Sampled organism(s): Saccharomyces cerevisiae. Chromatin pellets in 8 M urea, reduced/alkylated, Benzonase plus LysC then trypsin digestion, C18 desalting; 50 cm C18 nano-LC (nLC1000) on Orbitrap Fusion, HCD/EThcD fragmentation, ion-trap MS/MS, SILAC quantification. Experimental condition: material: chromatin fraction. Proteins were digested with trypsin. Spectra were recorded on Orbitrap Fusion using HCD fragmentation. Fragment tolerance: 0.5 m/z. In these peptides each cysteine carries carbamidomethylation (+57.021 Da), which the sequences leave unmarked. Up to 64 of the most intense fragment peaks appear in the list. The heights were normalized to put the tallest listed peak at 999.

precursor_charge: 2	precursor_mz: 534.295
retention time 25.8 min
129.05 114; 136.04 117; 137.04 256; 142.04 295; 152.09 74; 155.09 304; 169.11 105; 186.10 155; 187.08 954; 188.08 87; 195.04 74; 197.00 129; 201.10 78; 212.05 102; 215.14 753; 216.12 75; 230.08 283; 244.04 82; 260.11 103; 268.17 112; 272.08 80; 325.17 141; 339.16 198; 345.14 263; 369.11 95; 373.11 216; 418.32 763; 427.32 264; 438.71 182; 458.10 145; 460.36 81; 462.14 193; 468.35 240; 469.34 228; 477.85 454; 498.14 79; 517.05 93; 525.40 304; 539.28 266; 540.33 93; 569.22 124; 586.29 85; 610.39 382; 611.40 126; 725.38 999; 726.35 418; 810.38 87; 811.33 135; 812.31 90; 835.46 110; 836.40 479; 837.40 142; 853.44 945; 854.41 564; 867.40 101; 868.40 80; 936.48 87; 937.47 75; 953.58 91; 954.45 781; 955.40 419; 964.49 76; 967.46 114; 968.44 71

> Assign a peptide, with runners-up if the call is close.
ITQDAAEAIK(+8)
Match confidence: very strong
Alternatives: none

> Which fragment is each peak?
{"y1-H2O": 137.04, "y1": 155.09, "a2": 187.08, "b2": 215.14, "y2": 268.17, "b3-H2O": 325.17, "y3": 339.16, "y8²⁺": 427.32, "b4": 458.10, "y4": 468.35, "y9²⁺": 477.85, "p-H2O²⁺": 525.40, "y5": 539.28, "y5 iso1": 540.33, "y6": 610.39, "y6 iso1": 611.40, "y7": 725.38, "y7 iso1": 726.35, "y8-H2O": 835.46, "y8-NH3": 836.40, "y8-NH3 iso1": 837.40, "y8": 853.44, "y8 iso1": 854.41, "y9-H2O": 936.48, "y9": 954.45, "y9 iso1": 955.40}

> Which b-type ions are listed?
b2 and b4.

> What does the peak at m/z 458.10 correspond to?
The signal at m/z 458.10 is annotated b4: the first 4 residues (ITQD), charge 1+.

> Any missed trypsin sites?
No site was missed.